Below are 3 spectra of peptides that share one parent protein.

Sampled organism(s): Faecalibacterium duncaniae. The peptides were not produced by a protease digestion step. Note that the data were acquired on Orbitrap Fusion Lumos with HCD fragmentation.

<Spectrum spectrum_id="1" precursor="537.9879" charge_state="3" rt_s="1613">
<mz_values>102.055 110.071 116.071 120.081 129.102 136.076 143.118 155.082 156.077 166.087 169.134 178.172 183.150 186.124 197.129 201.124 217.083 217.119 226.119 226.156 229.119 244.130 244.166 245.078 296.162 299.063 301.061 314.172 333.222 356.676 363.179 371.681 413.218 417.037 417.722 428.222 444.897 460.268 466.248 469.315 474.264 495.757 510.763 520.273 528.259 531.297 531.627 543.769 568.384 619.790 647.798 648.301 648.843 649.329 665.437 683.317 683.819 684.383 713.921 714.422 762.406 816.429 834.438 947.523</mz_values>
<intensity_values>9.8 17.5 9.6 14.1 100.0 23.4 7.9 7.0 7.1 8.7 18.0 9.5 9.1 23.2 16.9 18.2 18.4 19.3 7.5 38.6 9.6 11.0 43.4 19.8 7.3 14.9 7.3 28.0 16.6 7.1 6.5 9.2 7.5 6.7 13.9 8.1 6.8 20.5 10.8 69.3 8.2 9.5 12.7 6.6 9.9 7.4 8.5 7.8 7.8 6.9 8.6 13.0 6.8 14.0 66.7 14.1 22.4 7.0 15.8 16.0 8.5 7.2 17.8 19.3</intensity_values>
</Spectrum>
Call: GKLEYKDIPVPKPK (very strong)
Fragment matches: y1-H2O at 129.10, y4 at 469.32, y6 at 665.44, y2 at 244.17, y2-H2O at 226.16, Y immonium at 136.08, b2 at 186.12, b8 at 947.52, b7 at 834.44, y6^2 at 333.22, y12^2 isotope at 714.42, y12^2 at 713.92, b7^2 at 417.72, E immonium at 102.06, b8^2 at 474.26, y5 at 568.38, b5^2 at 296.16, b7-H2O at 816.43

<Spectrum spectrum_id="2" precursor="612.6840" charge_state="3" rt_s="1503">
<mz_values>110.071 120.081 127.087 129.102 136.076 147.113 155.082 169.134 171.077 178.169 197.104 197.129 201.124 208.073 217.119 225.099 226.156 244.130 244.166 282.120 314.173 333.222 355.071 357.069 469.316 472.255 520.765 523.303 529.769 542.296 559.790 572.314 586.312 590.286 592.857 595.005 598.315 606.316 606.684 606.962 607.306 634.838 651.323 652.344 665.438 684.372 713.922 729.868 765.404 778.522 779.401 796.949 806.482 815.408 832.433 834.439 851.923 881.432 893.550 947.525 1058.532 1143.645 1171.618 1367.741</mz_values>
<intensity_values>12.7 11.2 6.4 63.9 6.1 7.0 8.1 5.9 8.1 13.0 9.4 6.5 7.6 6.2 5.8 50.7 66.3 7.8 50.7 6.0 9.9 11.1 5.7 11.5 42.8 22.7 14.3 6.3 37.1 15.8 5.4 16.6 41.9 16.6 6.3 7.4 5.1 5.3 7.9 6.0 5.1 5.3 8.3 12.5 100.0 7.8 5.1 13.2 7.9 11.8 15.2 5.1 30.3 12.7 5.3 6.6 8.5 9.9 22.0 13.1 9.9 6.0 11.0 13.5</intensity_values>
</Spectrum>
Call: SHGKLEYKDIPVPKPK (very strong)
Fragment matches: y6 at 665.44, y2-H2O at 226.16, y1-H2O at 129.10, b2 at 225.10, y2 at 244.17, y4 at 469.32, b10^2 at 586.31, b9^2 at 529.77, y14^2 at 806.48, b8^2 at 472.26, y8 at 893.55, b9-H2O^2 at 520.77, b12 at 1367.74, b7 at 815.41, H immonium at 110.07, b6 at 652.34, y7 at 778.52, y6^2 at 333.22, b10 at 1171.62, b9 at 1058.53, a2 at 197.10, precursor-H2O^3 at 606.68, int(KD) at 244.13, b12^2 at 684.37, y1 at 147.11, int(PV) at 197.13, b5 at 523.30, y10^2 at 592.86, Y immonium at 136.08, b3 at 282.12, int(PV-CO) at 169.13, b11^2 at 634.84, b14^2 at 796.95, y12^2 at 713.92

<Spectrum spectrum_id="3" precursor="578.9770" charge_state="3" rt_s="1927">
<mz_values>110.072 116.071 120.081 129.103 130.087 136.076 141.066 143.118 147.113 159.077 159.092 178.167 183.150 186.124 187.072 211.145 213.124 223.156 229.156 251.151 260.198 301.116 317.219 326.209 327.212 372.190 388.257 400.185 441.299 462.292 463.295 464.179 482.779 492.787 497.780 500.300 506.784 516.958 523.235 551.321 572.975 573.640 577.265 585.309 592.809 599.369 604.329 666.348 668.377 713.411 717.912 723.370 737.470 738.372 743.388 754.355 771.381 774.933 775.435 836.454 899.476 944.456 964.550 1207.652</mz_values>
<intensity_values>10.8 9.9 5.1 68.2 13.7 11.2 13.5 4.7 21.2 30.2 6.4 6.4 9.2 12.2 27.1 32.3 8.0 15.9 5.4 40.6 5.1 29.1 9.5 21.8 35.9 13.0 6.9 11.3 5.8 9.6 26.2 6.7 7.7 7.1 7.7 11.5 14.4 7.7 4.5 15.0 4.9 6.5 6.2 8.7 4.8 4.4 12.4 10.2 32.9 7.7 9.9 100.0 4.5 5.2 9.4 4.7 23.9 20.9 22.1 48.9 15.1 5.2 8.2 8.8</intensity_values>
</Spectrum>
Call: GENVKGWKIGDYAGIK (very strong)
Fragment matches: y7 at 723.37, y1-H2O at 129.10, y8 at 836.45, y12^2 at 668.38, a2 at 159.08, b3 at 301.12, b2 at 187.07, b7 at 771.38, y14^2 isotope at 775.44, y1 at 147.11, y14^2 at 774.93, b8 at 899.48, y5 at 551.32, b9^2 at 506.78, y1-NH3 at 130.09, a4 at 372.19, y11^2 at 604.33, int(KG) at 186.12, int(KGWK) at 500.30, b4 at 400.19, Y immonium at 136.08, y6 at 666.35, y13^2 at 717.91, y3 at 317.22, a7 at 743.39, y11 at 1207.65, y9 at 964.55, y9^2 at 482.78, b9-H2O^2 at 497.78, y14^3 at 516.96, y4 at 388.26, W immonium at 159.09, b14^2 at 738.37, y2 at 260.20, precursor-H2O^3 at 572.98, b11^2 at 592.81, b7-NH3 at 754.36

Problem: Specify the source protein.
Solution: Alcohol dehydrogenase 1 (ADH1, P00330, Saccharomyces cerevisiae).

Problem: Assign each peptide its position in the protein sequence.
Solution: SHGKLEYKDIPVPKPK (15-30), GKLEYKDIPVPKPK (17-30), GENVKGWKIGDYAGIK (77-92).

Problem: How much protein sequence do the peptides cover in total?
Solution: 32 of its 348 residues (9%).